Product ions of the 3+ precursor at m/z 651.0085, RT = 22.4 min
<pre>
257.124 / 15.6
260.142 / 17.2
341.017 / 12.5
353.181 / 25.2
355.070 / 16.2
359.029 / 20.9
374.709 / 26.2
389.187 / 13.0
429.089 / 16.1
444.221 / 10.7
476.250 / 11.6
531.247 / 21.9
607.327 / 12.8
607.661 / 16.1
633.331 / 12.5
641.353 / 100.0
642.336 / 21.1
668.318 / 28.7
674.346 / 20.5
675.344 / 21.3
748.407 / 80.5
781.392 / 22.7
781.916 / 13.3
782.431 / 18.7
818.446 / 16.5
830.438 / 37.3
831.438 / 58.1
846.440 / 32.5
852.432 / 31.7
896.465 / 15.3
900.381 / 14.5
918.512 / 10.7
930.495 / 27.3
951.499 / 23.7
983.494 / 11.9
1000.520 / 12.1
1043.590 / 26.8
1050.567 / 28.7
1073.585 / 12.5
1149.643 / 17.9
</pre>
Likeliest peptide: MKEAGADVVVVAIHSGPDR
ID confidence: 0.99
Molecular formula: C83H139N25O27S
Share of listed intensity explained: 42%
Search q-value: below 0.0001
From protein: 2',3'-cyclic-nucleotide 2'-phosphodiesterase (MXAN_6266, Q1CYX8)
Neutral mass: 1950.004 Da
Order taken from the database: A4-V8, G16-P17, D18-R19
Fragment annotation:
b17++ 831.438
y17++ 846.440
y8 852.432
y6 668.318
y10 1050.567
y9 951.499
y7 781.392
y5 531.247
y11 1149.643
b2 260.142
y18+++ M+1 607.661
y5-H2O++ 257.124
y16++ 781.916
b3 389.187
y18+++ 607.327
b10 1000.520
b10-NH3 983.494
y9++ 476.250
y4 444.221

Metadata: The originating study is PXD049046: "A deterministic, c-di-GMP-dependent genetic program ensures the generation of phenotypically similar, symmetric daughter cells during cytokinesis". The specimen is from Myxococcus xanthus. The sample: material: cells; treatment: biotin 100 µM and cephalexin 35 µg/ml; time: 4 h; medium: 1% CTT liquid medium; extract: streptavidin enrichment of biotinylated proteins, on-bead tryptic digest. The sample was digested using trypsin. Spectra were acquired by HCD fragmentation; the instrument was Orbitrap Exploris 480.